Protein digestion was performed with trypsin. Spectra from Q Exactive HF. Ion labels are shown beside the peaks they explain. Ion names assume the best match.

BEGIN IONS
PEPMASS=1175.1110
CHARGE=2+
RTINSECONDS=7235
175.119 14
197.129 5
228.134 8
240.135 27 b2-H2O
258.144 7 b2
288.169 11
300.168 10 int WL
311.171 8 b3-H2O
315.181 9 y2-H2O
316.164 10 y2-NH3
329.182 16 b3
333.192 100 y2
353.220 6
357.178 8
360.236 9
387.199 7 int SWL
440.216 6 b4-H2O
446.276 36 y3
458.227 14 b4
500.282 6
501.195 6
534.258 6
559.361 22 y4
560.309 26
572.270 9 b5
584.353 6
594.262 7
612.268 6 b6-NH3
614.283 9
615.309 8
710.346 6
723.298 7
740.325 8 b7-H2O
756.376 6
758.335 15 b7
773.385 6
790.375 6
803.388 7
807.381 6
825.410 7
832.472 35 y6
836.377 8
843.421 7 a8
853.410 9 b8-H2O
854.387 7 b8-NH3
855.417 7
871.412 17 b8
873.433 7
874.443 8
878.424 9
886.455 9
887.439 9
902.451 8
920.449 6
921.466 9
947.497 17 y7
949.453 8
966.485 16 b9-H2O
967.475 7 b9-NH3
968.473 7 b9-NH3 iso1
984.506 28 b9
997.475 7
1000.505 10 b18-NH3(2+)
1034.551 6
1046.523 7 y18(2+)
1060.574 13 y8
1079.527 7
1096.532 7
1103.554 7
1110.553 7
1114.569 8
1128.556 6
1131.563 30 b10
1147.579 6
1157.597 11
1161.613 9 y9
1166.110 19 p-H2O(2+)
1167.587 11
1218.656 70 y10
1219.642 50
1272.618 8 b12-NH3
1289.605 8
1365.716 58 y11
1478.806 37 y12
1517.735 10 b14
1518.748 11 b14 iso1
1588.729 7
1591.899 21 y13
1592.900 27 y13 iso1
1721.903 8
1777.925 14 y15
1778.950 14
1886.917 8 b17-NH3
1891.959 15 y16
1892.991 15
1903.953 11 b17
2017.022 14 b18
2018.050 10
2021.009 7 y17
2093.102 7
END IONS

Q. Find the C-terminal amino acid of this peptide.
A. Lysine [K].

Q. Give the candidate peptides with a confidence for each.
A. EKAENGELLFGTIDSWLIWK
How sure: firm

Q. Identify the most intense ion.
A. Ion y2 is the peak at m/z 333.192: the last 2 residues (WK), charge 1+.